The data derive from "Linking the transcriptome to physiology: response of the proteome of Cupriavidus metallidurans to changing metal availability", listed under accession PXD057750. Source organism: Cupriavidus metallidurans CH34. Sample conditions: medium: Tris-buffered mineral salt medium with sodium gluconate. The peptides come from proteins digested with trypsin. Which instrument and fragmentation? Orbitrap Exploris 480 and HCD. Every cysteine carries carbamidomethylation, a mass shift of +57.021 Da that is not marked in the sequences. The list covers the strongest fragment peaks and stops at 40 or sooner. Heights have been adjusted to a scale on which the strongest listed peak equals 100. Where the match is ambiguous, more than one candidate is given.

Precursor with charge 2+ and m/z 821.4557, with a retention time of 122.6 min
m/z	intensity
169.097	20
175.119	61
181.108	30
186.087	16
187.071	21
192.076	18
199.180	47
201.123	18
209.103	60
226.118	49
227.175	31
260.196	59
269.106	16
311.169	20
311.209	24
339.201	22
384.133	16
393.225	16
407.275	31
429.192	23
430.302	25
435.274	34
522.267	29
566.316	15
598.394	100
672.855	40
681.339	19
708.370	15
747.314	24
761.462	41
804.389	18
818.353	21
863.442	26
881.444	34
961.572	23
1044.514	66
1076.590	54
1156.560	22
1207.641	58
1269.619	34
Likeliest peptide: LIAHMDTVYPAGILK [secure, 99%]
PTMs: none; Chemical formula: C76H124N18O20S; Calculated monoisotopic mass: 1640.8960 Da; Matched intensity: 76%; Bonds covered: 10 of 14; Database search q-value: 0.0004; Source protein: Glutamate carboxypeptidase, metallopeptidase (Rmet_4870, Q1LDP4); Residues: 106-120; Organism: Cupriavidus metallidurans; Observed mass: 1640.897 Da
Explained peaks: 598.394 y6; 1044.514 b9; 209.103 int. AH; 260.196 y2; 1207.641 y11; 1076.590 y10; 226.118 int. PAG; 199.180 a2; 761.462 y7; 672.855 y12++; 435.274 b4; 881.444 b8; 1269.619 b12; 407.275 a4; 227.175 b2; 181.108 int. AH-CO; 863.442 b8-H2O; 430.302 y4; 961.572 y9; 339.201 int. PAGI; 169.097 int. PA; 681.339 b6; 201.123 int. TV; 384.133 int. HMD; 269.106 int. HM; 708.370 y13++; 566.316 b5